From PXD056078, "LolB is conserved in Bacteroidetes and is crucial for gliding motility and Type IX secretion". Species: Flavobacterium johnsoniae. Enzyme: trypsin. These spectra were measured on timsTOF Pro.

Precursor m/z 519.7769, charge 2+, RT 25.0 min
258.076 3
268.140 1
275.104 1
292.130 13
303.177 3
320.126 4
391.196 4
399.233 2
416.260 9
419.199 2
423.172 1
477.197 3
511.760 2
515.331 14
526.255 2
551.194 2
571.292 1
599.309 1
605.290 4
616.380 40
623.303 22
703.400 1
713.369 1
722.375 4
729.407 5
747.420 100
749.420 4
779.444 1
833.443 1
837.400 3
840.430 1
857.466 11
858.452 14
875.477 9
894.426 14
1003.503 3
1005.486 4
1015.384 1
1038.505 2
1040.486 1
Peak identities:
275.104,b2-NH3
292.130,b2
303.177,y2
399.233,y3-NH3
416.260,y3
423.172,b3
515.331,y4
616.380,y5
729.407,y6-H2O
747.420,y6
857.466,y7-H2O
858.452,y7-NH3
875.477,y7
Sequences that fit:
1. YQMTVIQR | almost certain
Mods: none
Theoretical neutral mass: 1037.5328 Da
Mass error: +6.2 ppm
Bond coverage: 6 of 7
Species: Flavobacterium johnsoniae
Measured neutral mass: 1037.539 Da
Stretches of unproven order: Q7-R8